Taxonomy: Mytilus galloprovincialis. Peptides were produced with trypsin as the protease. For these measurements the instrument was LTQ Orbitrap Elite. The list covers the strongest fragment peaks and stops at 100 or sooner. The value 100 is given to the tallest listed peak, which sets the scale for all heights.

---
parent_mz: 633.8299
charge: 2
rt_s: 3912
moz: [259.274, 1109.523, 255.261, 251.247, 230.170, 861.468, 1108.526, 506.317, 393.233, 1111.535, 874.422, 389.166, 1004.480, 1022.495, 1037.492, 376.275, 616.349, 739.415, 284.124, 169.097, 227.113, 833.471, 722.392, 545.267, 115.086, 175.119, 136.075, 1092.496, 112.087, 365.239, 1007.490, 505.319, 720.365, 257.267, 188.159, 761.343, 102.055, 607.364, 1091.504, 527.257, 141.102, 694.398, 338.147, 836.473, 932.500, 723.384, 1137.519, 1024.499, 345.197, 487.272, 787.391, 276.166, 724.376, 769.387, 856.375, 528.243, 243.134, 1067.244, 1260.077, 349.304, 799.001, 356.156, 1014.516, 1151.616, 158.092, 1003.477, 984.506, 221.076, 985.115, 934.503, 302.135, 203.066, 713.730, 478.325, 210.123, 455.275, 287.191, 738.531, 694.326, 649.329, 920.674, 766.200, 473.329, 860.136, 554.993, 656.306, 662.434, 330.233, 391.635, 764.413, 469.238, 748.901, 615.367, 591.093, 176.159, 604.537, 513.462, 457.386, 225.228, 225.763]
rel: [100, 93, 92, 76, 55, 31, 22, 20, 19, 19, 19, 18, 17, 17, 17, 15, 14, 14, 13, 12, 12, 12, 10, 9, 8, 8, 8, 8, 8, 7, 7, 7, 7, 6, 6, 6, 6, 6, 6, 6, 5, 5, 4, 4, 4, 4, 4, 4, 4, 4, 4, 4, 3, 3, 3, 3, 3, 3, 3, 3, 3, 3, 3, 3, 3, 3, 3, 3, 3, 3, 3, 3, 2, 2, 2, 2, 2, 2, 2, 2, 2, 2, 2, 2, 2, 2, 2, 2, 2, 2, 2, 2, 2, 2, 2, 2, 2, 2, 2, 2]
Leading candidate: [TMT6plex]-YLESRPADS, probability 95%
Modifications: a TMT 6/10/11-plex tag on the N-terminus | Chemical formula: C52[13C]4H88N13[15N]O19 | Calculated mass: 1265.6455 Da | Mass error: -0.2 ppm | Share of listed intensity explained: 24% | Cleavages seen: 5 of 8 | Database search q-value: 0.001 | Observed mass: 1265.645 Da | Order not fixed by the main ion series: E3-S4, P6-A7, D8-S9
Annotation: intact tag (230.170), b5-NH3 (861.468), b2 (506.317), b1 (393.233), y8 (874.422), y4 (389.166), b4 (722.392), y5 (545.267), imm(Y) (136.075), imm(R-NH3) (112.087), a1 (365.239), y7 (761.343), imm(E) (102.055), a3 (607.364), y5-H2O (527.257), a4 (694.398), y5-NH3 (528.243), y2 (221.076), y2-H2O (203.066), a2 (478.325)